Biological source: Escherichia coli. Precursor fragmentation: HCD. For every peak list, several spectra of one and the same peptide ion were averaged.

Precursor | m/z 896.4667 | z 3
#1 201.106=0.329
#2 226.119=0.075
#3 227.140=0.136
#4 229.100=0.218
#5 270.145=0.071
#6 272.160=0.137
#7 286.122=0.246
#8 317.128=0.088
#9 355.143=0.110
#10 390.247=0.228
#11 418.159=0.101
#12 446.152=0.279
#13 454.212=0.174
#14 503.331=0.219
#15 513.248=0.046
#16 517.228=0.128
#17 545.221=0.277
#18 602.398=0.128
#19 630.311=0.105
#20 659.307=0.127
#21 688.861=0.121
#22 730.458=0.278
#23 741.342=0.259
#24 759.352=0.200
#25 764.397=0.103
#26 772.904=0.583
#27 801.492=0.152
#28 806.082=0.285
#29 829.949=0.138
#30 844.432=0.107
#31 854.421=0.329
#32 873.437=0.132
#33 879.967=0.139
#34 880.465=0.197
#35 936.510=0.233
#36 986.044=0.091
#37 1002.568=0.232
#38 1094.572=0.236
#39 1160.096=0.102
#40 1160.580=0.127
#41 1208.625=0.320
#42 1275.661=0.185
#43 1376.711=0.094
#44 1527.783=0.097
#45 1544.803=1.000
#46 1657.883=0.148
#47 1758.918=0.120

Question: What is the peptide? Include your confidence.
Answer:
- SAIPMGC[Carbamidomethyl]VLTLPATGSESNAGAVISRK | near certain, 99%

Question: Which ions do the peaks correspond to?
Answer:
201.11: PM-CO internal
229.10: PM internal
270.15: PAT internal
272.16: b3
286.12: PMG internal
317.13: GC[Carbamidomethyl]V internal
390.25: y3
418.16: SESN internal
446.15: PMGC[Carbamidomethyl] internal
503.33: y4
545.22: PMGC[Carbamidomethyl]V internal
602.40: y5
688.86: y14(2+)
730.46: y7
764.40: y16-NH3(2+)
772.90: y16(2+)
801.49: y8
806.08: y24(3+)
879.97: y18(2+)
880.47: y18(2+) iso1
936.51: y19(2+)
986.04: y20(2+)
1002.57: y10
1094.57: y22(2+)
1160.10: y23(2+)
1160.58: y23(2+) iso1
1208.63: y24(2+)
1275.66: y13
1376.71: y14
1527.78: y16-NH3
1544.80: y16
1657.88: y17
1758.92: y18